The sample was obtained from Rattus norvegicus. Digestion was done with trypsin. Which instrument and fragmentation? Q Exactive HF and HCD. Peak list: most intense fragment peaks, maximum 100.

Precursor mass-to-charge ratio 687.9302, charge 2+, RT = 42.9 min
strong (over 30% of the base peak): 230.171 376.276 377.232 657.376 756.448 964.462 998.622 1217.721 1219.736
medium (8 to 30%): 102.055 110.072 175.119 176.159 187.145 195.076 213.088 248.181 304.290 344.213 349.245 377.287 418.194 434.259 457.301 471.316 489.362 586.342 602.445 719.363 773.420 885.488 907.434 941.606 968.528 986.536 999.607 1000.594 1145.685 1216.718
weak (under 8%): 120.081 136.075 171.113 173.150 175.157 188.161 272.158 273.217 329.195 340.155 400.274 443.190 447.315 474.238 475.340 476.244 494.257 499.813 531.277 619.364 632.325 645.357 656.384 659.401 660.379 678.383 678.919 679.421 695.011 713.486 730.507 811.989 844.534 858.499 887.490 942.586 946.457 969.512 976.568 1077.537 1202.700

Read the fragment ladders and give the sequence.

The neutral mass calculated from the precursor m/z 687.9302 and charge 2+ is 1373.846 Da.

y series read C-terminus first; origin at water plus a proton (19.018):
y1 376.276: +357.258 = K(+229.16)
y2 489.362: +113.086 = L/I
y3 602.445: +113.083 = L/I
y4 730.507: +128.062 = Q
y? 844.534: +114.027 = perhaps N, or G + G
y? 941.606: +97.072 = P
y? 998.622: +57.016 = G
MH+ exceeds the last y ion by 376.23, corresponding to F with the terminal +229.16

b ions: N-terminus first, starting mass one proton (1.007):
b1 377.232: +376.225 = F with the terminal +229.16
b2 434.259: +57.027 = G
b? 645.357: +211.098 = a gap consistent with N + P
b? 773.420: +128.063 = Q
Step from the last b ion to MH+ less water: 583.42 = an open gap

Together the steps give [TMT6plex]-FGP<gap 114.027>QLLK[TMT6plex], with each open stretch written as its mass. L = Leu or Ile.

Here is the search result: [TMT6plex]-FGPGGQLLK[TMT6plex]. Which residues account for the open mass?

The gap of 114.027 is GG, calculated 114.043.
Calculated mass 1373.844 Da; observed 1373.846 Da.

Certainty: almost certain, 99%
Peak identities:
| m/z | ion |
|---|---|
| 230.171 | whole tag |
| 376.276 | y1 |
| 998.622 | y8 |
| 377.232 | b1 |
| 434.259 | b2 |
| 489.362 | y2 |
| 941.606 | y7 |
| 349.245 | a1 |
| 773.420 | b6 |
| 602.445 | y3 |
| 679.421 | parent-NH3^2+ |
| 645.357 | b5 |
| 120.081 | F immonium |
| 730.507 | y4 |
| 678.919 | parent-H2O^2+ |
| 844.534 | y6 |
| 713.486 | y4-NH3 |
| 499.813 | y8^2+ |